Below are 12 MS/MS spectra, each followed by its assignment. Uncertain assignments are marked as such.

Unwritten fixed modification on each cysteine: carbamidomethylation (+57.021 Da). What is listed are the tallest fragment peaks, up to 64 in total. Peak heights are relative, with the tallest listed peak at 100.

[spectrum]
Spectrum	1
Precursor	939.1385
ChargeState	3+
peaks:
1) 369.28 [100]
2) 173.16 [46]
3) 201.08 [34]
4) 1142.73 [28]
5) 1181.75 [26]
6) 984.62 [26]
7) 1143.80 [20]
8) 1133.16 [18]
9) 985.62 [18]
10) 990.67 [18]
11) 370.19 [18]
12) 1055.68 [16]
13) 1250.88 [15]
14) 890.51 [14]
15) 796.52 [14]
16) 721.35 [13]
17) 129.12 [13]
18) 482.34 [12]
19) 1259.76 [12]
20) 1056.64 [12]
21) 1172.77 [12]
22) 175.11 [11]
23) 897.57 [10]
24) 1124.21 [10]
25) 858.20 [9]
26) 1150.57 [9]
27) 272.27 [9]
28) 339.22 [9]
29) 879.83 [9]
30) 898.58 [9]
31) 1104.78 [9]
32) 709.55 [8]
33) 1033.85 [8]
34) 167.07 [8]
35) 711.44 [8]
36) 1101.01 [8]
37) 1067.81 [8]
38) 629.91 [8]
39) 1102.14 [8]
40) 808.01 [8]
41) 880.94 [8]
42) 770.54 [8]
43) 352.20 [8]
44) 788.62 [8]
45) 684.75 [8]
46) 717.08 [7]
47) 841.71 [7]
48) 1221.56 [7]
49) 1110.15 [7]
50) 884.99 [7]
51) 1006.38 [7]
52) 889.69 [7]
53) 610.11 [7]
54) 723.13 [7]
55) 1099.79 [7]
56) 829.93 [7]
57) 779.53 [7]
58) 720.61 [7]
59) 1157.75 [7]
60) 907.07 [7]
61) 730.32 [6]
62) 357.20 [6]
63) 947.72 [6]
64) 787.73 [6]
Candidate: TVSSPPTS(ph)PRPGSAATVSASTSNIIPPR
Probability: 30%
Other contenders: TVSS(ph)PPTSPRPGSAATVSASTSNIIPPR (30%); TVSSPPT(ph)SPRPGSAATVSASTSNIIPPR (15%); TVSSPPTSPRPGS(ph)AATVSASTSNIIPPR (10%)
Protein's organism: Homo sapiens | Observed mass: 2814.394 Da
Peak identities, assuming the first: y(1)+ 175.11, y(2)+ 272.27, y(3)+ 369.28, y(4)+ 482.34, y(6)+ 709.55, y(7)+ 796.52, y(8)+ 897.57, y(9)+ 984.62, y(10)+ 1055.68, y(11)+ 1142.73, y(22)++ 1124.21, y(23)++ 1172.77, b(2)+ 201.08, y(3)-NH3+ 352.20, b(4)-H2O+ 357.20, b(17)-H3PO4++ 788.62, a(2)+ 173.16, y(3)+ iso1 370.19, y(9)+ iso1 985.62, y(10)+ iso1 1056.64, y(11)+ iso1 1143.80

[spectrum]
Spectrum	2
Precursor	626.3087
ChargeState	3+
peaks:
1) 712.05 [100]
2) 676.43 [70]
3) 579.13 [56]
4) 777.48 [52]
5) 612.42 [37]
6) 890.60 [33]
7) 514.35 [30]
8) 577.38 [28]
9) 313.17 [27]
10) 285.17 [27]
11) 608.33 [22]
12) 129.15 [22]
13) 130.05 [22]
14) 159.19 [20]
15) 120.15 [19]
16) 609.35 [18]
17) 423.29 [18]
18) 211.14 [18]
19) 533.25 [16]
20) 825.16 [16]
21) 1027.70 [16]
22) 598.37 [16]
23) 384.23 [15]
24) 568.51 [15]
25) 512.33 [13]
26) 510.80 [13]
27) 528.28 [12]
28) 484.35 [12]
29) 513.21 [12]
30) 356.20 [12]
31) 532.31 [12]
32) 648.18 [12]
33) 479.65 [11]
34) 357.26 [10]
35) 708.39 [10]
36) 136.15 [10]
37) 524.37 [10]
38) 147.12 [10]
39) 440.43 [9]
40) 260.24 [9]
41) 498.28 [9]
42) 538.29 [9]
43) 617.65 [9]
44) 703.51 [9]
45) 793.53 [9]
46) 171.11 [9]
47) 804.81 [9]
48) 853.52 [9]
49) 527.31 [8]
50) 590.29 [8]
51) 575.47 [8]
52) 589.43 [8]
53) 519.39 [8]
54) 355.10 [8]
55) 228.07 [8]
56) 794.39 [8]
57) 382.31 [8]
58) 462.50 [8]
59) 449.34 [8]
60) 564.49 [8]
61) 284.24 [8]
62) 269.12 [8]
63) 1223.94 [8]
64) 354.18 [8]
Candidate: TS(ph)WAGAPVHLGQGQFLK
Probability: 75%
Other contenders: T(ph)SWAGAPVHLGQGQFLK (25%)
Protein's organism: Homo sapiens | Observed mass: 1875.904 Da
Peak identities, assuming the first: y(1)+ 147.12, y(2)+ 260.24, y(7)+ 777.48, y(8)+ 890.60, y(9)+ 1027.70, y(9)++ 514.35, y(11)+ 1223.94, y(11)++ 612.42, y(12)++ 648.18, y(13)++ 676.43, y(14)++ 712.05, b(2)+ 269.12, b(11)++ 579.13, y(1)-H2O+ 129.15, y(5)-NH3+ 575.47, b(2)-H3PO4+ 171.11, a(4)+ 498.28, imm F 120.15, imm W 159.19

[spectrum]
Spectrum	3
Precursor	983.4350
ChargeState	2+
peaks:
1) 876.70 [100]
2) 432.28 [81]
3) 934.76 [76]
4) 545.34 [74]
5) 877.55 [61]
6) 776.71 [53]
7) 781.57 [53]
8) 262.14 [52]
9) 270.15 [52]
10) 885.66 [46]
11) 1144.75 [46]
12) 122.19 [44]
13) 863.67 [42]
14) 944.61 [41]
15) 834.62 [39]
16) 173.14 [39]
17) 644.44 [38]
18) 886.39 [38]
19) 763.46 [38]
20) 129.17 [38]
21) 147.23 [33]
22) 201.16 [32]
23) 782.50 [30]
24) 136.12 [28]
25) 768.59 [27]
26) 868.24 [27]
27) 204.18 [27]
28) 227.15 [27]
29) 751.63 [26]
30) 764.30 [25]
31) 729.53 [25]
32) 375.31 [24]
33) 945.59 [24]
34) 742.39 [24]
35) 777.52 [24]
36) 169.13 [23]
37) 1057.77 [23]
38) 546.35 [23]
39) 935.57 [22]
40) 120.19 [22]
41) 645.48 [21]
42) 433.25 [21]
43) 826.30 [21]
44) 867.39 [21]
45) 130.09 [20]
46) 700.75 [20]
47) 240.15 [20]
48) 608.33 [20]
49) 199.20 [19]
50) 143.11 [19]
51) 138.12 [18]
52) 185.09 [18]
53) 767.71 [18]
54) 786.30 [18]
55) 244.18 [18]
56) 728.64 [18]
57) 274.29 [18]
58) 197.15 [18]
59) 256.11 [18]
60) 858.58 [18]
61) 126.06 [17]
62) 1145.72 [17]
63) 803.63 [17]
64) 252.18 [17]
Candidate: SLS(ph)TS(ph)GESLYHVLGLDK
Probability: 35%
Other contenders: SLS(ph)T(ph)SGESLYHVLGLDK (25%); SLST(ph)S(ph)GESLYHVLGLDK (20%); SLS(ph)TSGES(ph)LYHVLGLDK (5%)
Protein's organism: Homo sapiens | Observed mass: 1964.855 Da
Peak identities, assuming the first: y(1)+ 147.23, y(2)+ 262.14, y(3)+ 375.31, y(4)+ 432.28, y(5)+ 545.34, y(6)+ 644.44, y(7)+ 781.57, y(8)+ 944.61, y(9)+ 1057.77, y(10)+ 1144.75, b(2)+ 201.16, y(1)-H2O+ 129.17, y(2)-H2O+ 244.18, y(15)-H3PO4++ 834.62, b(3)-H3PO4+ 270.15, a(2)+ 173.14, precursor-H3PO4++ 934.76, imm Y 136.12, y(4)+ iso1 433.25, y(5)+ iso1 546.35, y(6)+ iso1 645.48, y(7)+ iso1 782.50, y(8)+ iso1 945.59, y(10)+ iso1 1145.72

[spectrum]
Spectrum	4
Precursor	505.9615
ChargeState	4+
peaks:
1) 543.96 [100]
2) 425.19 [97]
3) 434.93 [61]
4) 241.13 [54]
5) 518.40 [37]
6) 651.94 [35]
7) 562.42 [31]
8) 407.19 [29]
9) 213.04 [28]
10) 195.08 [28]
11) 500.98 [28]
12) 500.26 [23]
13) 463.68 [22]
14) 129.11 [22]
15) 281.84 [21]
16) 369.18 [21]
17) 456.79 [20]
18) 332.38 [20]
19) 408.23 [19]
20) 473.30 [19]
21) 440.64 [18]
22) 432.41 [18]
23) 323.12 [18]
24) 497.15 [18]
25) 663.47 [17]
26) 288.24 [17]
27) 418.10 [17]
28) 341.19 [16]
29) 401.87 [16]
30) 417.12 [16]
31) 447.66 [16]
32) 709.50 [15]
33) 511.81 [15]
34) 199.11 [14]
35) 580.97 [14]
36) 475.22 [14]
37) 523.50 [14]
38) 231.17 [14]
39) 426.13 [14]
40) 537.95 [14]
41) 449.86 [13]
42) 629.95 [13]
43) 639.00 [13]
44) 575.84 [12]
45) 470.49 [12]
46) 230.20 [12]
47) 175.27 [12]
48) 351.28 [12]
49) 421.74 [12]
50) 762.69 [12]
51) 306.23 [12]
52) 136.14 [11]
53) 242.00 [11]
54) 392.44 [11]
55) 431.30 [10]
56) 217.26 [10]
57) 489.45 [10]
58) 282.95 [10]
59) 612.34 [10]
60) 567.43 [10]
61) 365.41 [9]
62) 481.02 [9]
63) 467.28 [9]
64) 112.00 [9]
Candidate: EEQTDT(ph)SDGESVTHHIR
Probability: 40%
Other contenders: EEQTDTS(ph)DGESVTHHIR (35%); EEQT(ph)DTSDGESVTHHIR (25%)
Protein's organism: Homo sapiens | Observed mass: 2019.817 Da
Peak identities, assuming the first: y(1)+ 175.27, y(2)+ 288.24, y(3)+ 425.19, y(4)+ 562.42, y(5)+ 663.47, y(6)+ 762.69, y(9)++ 518.40, y(10)++ 575.84, b(2)-H2O+ 241.13, b(3)-H2O+ 369.18, b(9)-H3PO4++ 473.30, b(10)-H3PO4++ 537.95, a(2)+ 231.17, y(3)+ iso1 426.13

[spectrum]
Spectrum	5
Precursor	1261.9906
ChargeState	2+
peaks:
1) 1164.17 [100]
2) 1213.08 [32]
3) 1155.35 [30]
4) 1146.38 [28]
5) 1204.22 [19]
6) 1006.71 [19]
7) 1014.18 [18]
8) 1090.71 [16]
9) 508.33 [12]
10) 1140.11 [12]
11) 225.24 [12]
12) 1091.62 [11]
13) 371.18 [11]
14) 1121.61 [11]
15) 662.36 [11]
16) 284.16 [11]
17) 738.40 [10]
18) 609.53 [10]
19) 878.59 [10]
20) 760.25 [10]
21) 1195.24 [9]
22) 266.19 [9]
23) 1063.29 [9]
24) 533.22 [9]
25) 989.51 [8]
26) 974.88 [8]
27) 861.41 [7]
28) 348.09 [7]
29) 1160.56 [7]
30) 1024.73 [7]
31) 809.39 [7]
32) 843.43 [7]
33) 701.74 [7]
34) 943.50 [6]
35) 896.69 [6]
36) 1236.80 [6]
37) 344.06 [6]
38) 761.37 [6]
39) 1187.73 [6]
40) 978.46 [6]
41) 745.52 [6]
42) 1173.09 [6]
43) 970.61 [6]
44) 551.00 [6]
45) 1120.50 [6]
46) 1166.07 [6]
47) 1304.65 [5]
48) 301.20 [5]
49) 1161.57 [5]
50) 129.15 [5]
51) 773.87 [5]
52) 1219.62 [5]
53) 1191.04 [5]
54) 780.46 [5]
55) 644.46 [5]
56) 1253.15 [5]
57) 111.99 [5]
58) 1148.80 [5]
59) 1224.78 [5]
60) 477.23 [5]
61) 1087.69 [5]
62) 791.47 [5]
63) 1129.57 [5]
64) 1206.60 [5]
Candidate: GKDS(ph)YETSQLDDQS(ph)AETHSHK
Probability: 85%
Other contenders: GKDSYET(ph)SQLDDQS(ph)AETHSHK (10%)
Modifications: phosphorylation on S4 and phosphorylation on S14 | Formula: C96H149N29O47P2 | Matched intensity: 31% | Protein's organism: Homo sapiens | Observed mass: 2521.967 Da | Residues the ladder does not order: G1-D3, S4-E6, S8-D11, D12-S14, E16-T17, S19-K21
Peak identities, assuming the first: y(3)+ 371.18, y(4)+ 508.33, y(6)+ 738.40, y(7)+ 809.39, y(10)+ 1219.62, b(3)+ 301.20, b(6)+ 760.25, b(7)+ 861.41, b(11)+ 1304.65, y(1)-H2O+ 129.15, y(2)-H2O+ 266.19, y(7)-H2O+ 791.47, y(10)-H3PO4+ 1121.61, b(5)-H3PO4+ 533.22, b(6)-H3PO4+ 662.36, b(7)-H2O+ 843.43, b(9)-H3PO4+ 978.46, b(11)-H3PO4+ 1206.60, b(20)-H3PO4++ 1140.11, y(2)+ or b(3)-NH3+ 284.16, precursor-H3PO4++ 1213.08, precursor-H2O++ 1253.15, b(6)+ iso1 761.37

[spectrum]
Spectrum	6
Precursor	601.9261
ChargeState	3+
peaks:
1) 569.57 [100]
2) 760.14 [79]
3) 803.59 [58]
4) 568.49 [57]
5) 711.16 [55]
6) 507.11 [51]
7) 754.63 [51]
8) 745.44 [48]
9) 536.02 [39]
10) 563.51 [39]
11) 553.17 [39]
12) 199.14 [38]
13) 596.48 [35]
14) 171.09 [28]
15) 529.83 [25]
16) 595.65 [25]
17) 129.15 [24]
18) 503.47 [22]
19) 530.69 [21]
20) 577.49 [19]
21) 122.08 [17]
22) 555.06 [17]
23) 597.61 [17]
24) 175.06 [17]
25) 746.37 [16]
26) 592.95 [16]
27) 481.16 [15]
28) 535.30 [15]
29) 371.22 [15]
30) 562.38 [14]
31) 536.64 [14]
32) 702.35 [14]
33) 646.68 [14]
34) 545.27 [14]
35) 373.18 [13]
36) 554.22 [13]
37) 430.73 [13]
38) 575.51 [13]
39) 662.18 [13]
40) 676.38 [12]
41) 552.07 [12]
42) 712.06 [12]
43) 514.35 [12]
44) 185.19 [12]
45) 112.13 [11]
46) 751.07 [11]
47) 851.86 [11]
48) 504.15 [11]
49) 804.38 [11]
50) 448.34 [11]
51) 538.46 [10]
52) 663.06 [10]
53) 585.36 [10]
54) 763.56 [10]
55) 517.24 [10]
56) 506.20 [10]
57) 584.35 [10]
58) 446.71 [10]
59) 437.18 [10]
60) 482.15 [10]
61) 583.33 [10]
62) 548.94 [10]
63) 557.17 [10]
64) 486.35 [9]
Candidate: TPSPESHRS(ph)PAEGSER
Probability: 90%
Other contenders: TPSPES(ph)HRSPAEGSER (5%)
Modifications: phosphorylation on S9 | Formula: C69H111N24O31P | Matched intensity: 51% | Protein's organism: Homo sapiens | Observed mass: 1802.756 Da | Residues the ladder does not order: P4-R8, P10-A11, G13-E15
Peak identities, assuming the first: y(1)+ 175.06, y(4)+ 448.34, y(5)+ 577.49, y(7)+ 745.44, y(13)++ 760.14, y(13)+++ 507.11, y(14)++ 803.59, y(15)++ 851.86, y(15)+++ 568.49, b(2)+ 199.14, b(8)++ 446.71, y(14)-H3PO4++ 754.63, a(2)+ 171.09, y(3)-H2O+ or y(7)++ 373.18, y(14)+++ or y(15)-H3PO4+++ 536.02, y(12)++ or y(13)-H3PO4++ 711.16, b(14)++ or y(13)-H2O++ 751.07, precursor-H3PO4+++ 569.57, y(7)+ iso1 746.37

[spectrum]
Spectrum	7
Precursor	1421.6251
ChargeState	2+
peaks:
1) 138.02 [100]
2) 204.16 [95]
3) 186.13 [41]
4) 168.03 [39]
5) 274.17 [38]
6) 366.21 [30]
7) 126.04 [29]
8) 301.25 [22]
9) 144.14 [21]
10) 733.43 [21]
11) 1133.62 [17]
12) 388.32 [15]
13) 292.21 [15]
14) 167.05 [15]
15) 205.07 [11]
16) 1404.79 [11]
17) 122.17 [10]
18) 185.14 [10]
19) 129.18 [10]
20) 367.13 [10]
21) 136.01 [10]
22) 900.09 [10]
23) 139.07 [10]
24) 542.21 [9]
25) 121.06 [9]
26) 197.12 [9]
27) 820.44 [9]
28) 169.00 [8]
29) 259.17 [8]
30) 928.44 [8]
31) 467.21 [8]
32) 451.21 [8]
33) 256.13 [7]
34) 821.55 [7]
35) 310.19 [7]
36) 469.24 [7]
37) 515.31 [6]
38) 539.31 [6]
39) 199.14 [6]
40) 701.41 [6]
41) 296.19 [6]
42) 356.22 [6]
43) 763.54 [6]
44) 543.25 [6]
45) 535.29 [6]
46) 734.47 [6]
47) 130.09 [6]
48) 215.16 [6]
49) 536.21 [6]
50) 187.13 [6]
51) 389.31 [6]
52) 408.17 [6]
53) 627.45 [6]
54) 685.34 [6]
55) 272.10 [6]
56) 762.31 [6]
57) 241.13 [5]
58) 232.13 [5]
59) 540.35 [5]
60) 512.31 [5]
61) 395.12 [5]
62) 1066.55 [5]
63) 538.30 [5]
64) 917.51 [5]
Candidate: unassigned
Observed mass: 2841.236 Da

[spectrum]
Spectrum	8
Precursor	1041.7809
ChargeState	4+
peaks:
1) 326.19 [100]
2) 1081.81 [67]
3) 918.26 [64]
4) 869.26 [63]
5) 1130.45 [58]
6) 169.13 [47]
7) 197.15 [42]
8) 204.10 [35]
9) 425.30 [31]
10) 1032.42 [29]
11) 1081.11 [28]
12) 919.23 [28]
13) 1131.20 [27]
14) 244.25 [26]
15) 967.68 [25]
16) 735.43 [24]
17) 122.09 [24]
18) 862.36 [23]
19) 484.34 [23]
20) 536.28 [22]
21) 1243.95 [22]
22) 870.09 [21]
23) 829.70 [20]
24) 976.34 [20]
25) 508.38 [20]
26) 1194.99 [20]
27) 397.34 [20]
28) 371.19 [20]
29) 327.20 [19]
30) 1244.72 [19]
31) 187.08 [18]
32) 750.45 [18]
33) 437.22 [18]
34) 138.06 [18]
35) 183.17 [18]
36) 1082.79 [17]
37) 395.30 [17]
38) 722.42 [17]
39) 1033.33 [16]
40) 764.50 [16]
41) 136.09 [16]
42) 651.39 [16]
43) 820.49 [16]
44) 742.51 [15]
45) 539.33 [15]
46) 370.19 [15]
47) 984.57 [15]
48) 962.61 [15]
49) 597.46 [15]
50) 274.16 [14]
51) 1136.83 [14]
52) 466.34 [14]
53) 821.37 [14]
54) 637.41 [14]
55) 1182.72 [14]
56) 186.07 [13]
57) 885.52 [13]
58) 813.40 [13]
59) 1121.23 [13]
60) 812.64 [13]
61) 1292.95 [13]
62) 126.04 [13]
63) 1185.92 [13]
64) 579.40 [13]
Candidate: LASVLLYSDYGIGEVPVEPLDVPLPSTIRPAS(ph)PVAGS(ph)PK
Probability: 70%
Other contenders: LASVLLYSDYGIGEVPVEPLDVPLPS(ph)TIRPASPVAGS(ph)PK (20%); LASVLLYSDYGIGEVPVEPLDVPLPST(ph)IRPASPVAGS(ph)PK (5%)
Protein's organism: Homo sapiens | Observed mass: 4163.094 Da
Peak identities, assuming the first: y(2)+ 244.25, y(5)+ 539.33, y(7)+ 735.43, y(17)++ 918.26, y(18)++ 967.68, y(20)++ 1081.81, y(21)++ 1130.45, y(24)++ 1292.95, y(24)+++ 862.36, b(4)+ 371.19, b(5)+ 484.34, b(6)+ 597.46, b(9)+ 962.61, b(11)+ 1182.72, y(4)-H3PO4+ 370.19, y(7)-H3PO4+ 637.41, y(19)-H3PO4++ 976.34, b(5)-H2O+ 466.34, b(6)-H2O+ 579.40, b(7)-H2O+ 742.51, y(17)-H3PO4++ or y(16)++ 869.26, y(24)-H3PO4++ or y(23)++ 1243.95, imm Y 136.09

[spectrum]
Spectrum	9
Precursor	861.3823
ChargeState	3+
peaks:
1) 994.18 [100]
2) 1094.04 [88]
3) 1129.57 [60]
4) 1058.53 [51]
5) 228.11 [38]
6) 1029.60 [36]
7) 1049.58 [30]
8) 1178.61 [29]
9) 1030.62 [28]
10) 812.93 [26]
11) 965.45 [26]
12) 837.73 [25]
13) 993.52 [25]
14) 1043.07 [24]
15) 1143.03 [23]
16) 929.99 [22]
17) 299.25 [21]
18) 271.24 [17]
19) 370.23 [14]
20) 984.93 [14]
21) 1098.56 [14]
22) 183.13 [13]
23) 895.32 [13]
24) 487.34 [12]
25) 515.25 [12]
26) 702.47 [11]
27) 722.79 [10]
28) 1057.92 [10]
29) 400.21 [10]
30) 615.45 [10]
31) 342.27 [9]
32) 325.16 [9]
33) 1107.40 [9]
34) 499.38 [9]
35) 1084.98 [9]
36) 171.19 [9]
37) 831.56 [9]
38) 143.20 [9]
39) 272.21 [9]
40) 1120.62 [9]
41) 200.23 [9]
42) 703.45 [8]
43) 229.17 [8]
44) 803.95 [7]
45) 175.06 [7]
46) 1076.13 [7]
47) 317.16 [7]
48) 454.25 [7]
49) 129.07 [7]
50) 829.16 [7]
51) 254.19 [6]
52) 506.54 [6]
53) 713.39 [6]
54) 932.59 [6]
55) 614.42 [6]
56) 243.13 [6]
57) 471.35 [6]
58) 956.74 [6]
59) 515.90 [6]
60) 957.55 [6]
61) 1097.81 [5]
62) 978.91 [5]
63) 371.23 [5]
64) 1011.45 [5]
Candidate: GAVAAEGAS(ph)DTEREEPTESQGLAAR
Probability: 95%
Other contenders: nothing close
Modifications: phosphorylation on S9 | Formula: C100H165N32O46P | Matched intensity: 35% | Protein's organism: Homo sapiens | Observed mass: 2581.125 Da | Residues the ladder does not order: G1-A2, G7-S9, T11-E12, R13-E15, G21-L22
Peak identities: y(1)+ 175.06, y(3)+ 317.16, y(5)+ 487.34, y(6)+ 615.45, y(7)+ 702.47, y(8)+ 831.56, y(9)+ 932.59, y(10)+ 1029.60, y(10)++ 515.25, y(13)++ 722.79, y(15)++ 837.73, y(16)++ 895.32, y(20)++ 1107.40, b(2)+ 129.07, b(3)+ 228.11, b(4)+ 299.25, b(5)+ 370.23, b(6)+ 499.38, y(19)-H3PO4++ 993.52, y(20)-H3PO4++ 1057.92, b(22)-H3PO4++ 1084.98, a(3)+ 200.23, a(4)+ 271.24, a(5)+ 342.27, a(6)+ 471.35, y(10)+ iso1 1030.62

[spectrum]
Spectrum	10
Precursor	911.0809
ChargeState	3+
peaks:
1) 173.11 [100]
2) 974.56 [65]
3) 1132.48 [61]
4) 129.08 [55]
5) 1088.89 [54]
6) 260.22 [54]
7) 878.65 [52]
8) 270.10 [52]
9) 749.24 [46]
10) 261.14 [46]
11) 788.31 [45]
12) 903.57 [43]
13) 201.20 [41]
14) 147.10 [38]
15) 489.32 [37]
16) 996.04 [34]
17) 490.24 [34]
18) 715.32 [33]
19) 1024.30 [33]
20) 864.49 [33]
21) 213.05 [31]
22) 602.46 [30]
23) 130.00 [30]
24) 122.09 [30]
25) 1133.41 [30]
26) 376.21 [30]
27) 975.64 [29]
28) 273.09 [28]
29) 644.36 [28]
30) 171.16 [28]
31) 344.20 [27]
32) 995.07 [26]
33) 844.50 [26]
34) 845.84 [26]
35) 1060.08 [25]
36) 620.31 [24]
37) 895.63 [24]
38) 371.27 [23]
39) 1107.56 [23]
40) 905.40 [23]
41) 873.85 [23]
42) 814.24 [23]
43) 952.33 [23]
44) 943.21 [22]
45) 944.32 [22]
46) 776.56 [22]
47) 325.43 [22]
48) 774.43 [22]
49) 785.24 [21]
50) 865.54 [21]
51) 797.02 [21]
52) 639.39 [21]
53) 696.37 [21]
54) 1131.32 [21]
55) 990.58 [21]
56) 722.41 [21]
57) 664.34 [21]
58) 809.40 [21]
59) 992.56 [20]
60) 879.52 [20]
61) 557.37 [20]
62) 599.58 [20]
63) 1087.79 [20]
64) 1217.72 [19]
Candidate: TGNAYLT(ph)AELSTPDGSVADGEILDNK
Probability: 50%
Other contenders: TGNAYLTAELST(ph)PDGSVADGEILDNK (30%); TGNAYLTAELS(ph)TPDGSVADGEILDNK (15%)
Protein's organism: Homo sapiens | Observed mass: 2730.221 Da
Peak identities, assuming the first: y(1)+ 147.10, y(3)+ 376.21, y(4)+ 489.32, y(5)+ 602.46, y(7)+ 788.31, y(8)+ 903.57, y(9)+ 974.56, y(12)+ 1217.72, y(14)++ 715.32, y(16)++ 809.40, b(3)+ 273.09, b(4)+ 344.20, b(6)+ 620.31, y(1)-H2O+ 129.08, b(8)-H3PO4+ 774.43, b(20)-H3PO4++ 952.33, a(8)+ 844.50, precursor-H3PO4+++ 878.65, precursor-H2O+++ 905.40, y(9)+ iso1 975.64

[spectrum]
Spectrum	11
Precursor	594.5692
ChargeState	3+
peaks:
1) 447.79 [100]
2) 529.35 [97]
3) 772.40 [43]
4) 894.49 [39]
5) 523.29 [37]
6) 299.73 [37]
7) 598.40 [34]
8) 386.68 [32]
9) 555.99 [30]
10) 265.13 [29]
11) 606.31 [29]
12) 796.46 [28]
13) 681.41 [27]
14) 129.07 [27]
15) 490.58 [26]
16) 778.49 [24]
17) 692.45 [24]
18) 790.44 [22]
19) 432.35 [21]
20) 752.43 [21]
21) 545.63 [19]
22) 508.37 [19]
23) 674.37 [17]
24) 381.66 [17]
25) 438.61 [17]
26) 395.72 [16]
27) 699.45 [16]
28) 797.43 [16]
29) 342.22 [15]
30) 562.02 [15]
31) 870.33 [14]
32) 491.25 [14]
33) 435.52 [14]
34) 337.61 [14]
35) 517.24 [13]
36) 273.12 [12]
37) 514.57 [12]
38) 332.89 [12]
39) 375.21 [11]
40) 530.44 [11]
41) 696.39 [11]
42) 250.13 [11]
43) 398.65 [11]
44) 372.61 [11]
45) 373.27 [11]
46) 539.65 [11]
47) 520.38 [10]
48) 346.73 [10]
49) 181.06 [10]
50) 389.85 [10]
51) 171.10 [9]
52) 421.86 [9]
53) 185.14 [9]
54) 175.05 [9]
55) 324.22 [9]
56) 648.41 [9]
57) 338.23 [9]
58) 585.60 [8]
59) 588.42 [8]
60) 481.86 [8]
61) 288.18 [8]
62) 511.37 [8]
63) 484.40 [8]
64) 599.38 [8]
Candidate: SGKS(ph)PS(ph)PSPTS(ph)PGSLR
Probability: 85%
Other contenders: S(ph)GKSPS(ph)PSPTS(ph)PGSLR (5%)
Modifications: phosphorylation on S4, phosphorylation on S6 and phosphorylation on S11 | Formula: C64H111N20O33P3 | Matched intensity: 41% | Protein's organism: Homo sapiens | Observed mass: 1780.686 Da | Residues the ladder does not order: S1-K3, S4-S8, P9-T10
Peak identities, assuming the first: y(1)+ 175.05, y(2)+ 288.18, y(3)+ 375.21, y(4)+ 432.35, y(5)+ 529.35, y(6)+ 696.39, y(8)+ 894.49, y(8)++ 447.79, b(3)+ 273.12, y(5)-H2O+ 511.37, y(6)-H3PO4+ 598.40, y(6)-H3PO4++ 299.73, y(7)-H3PO4+ 699.45, b(4)-H3PO4+ 342.22, b(6)-H3PO4+ 606.31, b(8)-H3PO4++ 395.72, b(9)-H2O++ 484.40, precursor-H3PO4+++ 562.02, y(5)+ iso1 530.44, y(6)-H3PO4+ iso1 599.38

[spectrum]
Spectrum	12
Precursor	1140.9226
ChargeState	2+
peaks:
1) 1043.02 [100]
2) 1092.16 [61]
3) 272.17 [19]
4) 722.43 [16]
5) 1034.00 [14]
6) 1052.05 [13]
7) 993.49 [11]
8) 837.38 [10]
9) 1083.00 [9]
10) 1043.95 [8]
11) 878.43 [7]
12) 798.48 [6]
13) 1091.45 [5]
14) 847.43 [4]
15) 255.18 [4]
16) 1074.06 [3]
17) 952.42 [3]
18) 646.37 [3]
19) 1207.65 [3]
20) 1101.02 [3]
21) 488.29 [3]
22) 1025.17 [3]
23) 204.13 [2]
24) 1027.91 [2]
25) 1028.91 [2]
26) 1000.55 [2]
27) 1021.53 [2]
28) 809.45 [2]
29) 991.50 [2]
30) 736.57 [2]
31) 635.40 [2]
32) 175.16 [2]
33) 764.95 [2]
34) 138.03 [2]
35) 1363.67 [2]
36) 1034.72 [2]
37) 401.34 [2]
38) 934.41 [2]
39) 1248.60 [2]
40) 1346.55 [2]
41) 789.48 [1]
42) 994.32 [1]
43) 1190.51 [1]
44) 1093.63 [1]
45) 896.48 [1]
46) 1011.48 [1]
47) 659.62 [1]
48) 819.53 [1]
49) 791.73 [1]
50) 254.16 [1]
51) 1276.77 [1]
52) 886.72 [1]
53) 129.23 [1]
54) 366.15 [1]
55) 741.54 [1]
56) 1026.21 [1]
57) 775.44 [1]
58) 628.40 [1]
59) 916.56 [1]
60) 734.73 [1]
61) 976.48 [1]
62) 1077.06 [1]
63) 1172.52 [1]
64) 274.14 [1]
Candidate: LSSSDRYS(ph)DAS(ph)DDSFSEPR
Probability: 85%
Other contenders: nothing close
Modifications: phosphorylation on S8 and phosphorylation on S11 | Formula: C86H131N25O44P2 | Matched intensity: 43% | Protein's organism: Homo sapiens | Observed mass: 2279.831 Da | Residues the ladder does not order: L1-R6, S8-D9, A10-S11, S16-E17
Peak identities: y(1)+ 175.16, y(2)+ 272.17, y(4)+ 488.29, y(5)+ 635.40, y(6)+ 722.43, y(7)+ 837.38, y(8)+ 952.42, b(6)+ 646.37, b(7)+ 809.45, b(9)+ 1091.45, y(2)-NH3+ 255.18, y(9)-H3PO4+ 1021.53, y(11)-H3PO4+ 1207.65, y(14)-H3PO4++ 847.43, b(8)-H3PO4+ 878.43, b(9)-H3PO4+ 993.49, b(12)-H3PO4+ 1346.55, precursor-H3PO4++ 1092.16, b(9)-H3PO4+ iso1 994.32

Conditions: Taxonomy: Homo sapiens. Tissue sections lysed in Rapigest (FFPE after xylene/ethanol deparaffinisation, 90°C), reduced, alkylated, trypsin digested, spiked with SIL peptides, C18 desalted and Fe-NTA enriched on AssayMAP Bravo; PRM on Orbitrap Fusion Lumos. The instrument used was Orbitrap Fusion Lumos. Fragment tolerance: 0.5 m/z.